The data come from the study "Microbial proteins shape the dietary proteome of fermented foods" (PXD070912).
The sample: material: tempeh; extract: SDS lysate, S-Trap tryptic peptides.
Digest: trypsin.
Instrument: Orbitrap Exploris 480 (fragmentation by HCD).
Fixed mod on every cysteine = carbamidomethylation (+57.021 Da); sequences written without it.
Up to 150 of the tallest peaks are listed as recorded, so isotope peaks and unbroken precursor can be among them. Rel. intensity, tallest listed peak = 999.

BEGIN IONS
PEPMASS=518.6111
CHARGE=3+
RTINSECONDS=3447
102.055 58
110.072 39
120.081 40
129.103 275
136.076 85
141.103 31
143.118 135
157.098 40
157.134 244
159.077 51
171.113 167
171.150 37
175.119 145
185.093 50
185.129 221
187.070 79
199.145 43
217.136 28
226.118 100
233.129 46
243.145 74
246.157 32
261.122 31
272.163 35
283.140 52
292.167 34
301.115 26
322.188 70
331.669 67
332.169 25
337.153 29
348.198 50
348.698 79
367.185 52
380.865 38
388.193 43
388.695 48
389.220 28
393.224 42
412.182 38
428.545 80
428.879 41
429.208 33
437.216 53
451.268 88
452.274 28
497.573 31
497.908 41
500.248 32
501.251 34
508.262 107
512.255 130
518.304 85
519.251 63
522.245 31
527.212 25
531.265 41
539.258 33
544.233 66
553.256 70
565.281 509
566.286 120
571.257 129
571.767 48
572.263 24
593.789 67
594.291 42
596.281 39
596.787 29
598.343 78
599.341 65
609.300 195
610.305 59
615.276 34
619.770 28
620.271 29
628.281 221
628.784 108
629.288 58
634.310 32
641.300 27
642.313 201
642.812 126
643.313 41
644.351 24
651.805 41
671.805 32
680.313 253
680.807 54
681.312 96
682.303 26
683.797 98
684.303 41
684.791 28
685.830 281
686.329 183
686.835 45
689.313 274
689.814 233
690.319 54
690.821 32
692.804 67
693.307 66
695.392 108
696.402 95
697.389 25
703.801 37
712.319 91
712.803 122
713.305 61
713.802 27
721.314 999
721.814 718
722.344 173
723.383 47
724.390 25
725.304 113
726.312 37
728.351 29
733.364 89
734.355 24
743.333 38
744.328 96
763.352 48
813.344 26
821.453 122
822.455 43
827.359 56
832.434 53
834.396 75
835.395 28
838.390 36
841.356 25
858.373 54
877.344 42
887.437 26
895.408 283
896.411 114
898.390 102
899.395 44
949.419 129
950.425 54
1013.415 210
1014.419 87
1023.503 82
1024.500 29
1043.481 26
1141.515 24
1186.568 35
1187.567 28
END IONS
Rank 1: HVEAQPAVITADRF
Confidence: probable, 90%
Elemental formula: C69H108N20O21
Calculated monoisotopic mass: 1552.7998 Da
Bond coverage: 7 of 13
Measured neutral mass: 1552.811 Da
Explained peaks:
102.055,immonium E
110.072,immonium H
120.081,immonium F
283.140,b5++
322.188,y2
331.669,b6++
332.169,b6++ M+1
367.185,b7++
437.216,b4
565.281,b5
566.286,b5 M+1
609.300,y5
610.305,y5 M+1
733.364,b7
821.453,y7
822.455,y7 M+1
832.434,b8
Probable co-eluting peptide: IGENKDAM[Oxidation]DGWFR, 3+, precursor 518.91. Ions: b2 171.113, y1 175.119, y5 680.313, y6 827.359, y7 898.390, y8 1013.415, y9 1141.515